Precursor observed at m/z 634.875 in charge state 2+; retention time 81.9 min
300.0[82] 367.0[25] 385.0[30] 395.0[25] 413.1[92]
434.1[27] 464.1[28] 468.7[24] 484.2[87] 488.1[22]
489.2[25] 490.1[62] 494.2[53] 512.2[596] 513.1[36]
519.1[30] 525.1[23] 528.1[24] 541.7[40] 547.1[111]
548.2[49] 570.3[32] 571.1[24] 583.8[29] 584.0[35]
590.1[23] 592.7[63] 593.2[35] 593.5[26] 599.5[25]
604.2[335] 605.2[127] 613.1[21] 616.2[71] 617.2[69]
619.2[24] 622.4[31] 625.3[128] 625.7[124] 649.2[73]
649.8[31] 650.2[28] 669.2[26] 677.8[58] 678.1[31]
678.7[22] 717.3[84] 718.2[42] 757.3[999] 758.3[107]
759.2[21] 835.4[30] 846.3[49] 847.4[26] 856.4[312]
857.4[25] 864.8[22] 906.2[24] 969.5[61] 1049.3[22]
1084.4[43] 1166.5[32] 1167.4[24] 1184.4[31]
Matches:
1. ADLLVPIITGEK 0.99
Monoisotopic mass: 1267.7388 Da | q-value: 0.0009 | Residues the ladder does not order: A1-D2, P6-I7, T9-K12
Fragment ions: 300.0: b3, 395.0: b4-H2O, 413.1: b4, 434.1: y4, 484.2: a5, 494.2: b5-H2O, 512.2: b5, 513.1: b5 13C, 541.7: y10++, 547.1: y5, 548.2: y5 13C, 625.7: prec-H2O++, 757.3: y7, 758.3: y7 13C, 835.4: b8, 856.4: y8, 857.4: y8 13C, 969.5: y9

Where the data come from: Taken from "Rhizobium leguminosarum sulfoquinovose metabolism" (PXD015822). The sample analysed here came from Rhizobium cf. leguminosarum. Whole-cell lysates in SDS buffer, acetone precipitation, urea/thiourea resuspension, TCEP reduction, chloroacetamide alkylation, overnight trypsin digestion, C18 StageTip cleanup; label-free DDA on LTQ Orbitrap Elite. The sample: material: whole cell lysate; treatment: sulfoquinovose. The peptides result from digestion with trypsin. For these measurements the instrument was LTQ Orbitrap Elite and fragmentation was done by CID. MS2 resolution: low (0.5 m/z tolerance).